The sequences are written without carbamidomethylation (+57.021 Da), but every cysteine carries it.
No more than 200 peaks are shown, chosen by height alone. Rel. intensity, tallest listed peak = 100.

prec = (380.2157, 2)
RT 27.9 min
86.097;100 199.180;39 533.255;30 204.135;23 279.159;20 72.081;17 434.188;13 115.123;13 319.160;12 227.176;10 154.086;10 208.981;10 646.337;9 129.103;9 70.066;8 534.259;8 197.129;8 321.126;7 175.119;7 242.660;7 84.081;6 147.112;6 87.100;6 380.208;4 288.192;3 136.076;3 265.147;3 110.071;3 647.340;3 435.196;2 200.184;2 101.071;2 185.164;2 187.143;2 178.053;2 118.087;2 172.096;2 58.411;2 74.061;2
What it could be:
  LLVDDGK: 99%
Modifications: none | Molecular formula: C33H58N8O12 | Matched intensity: 70% | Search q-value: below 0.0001 | Protein match: Pyruvate kinase (RAM_12555, A0A9R0NUS5) | Residues: 122-128 | Organism: Amycolatopsis mediterranei | Observed mass: 758.417 Da
Peak annotations: 147.112 [y1]; 204.135 [y2]; 319.160 [y3]; 434.188 [y4]; 533.255 [y5]; 646.337 [y6]; 227.176 [b2]; 129.103 [y1-H2O]; 199.180 [a2]; 72.081 [immonium V]; 84.081 [immonium K-NH3]; 86.097 [immonium L/I]; 87.100 [immonium L/I M+1]; 200.184 [a2 M+1]; 534.259 [y5 M+1]; 647.340 [y6 M+1]

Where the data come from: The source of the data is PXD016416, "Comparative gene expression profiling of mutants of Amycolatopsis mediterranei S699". The sample was sourced from Amycolatopsis mediterranei S699. Cells lysed in SDS/DTT buffer with heat-freeze cycles and bead beating, acetone/TCA precipitation, trypsin digestion (in-solution or in-gel), nanoLC C18 reversed-phase with data-dependent MS/MS on an Orbitrap. Sample conditions: material: cells. The peptides result from digestion with trypsin. The spectra were recorded on Q Exactive.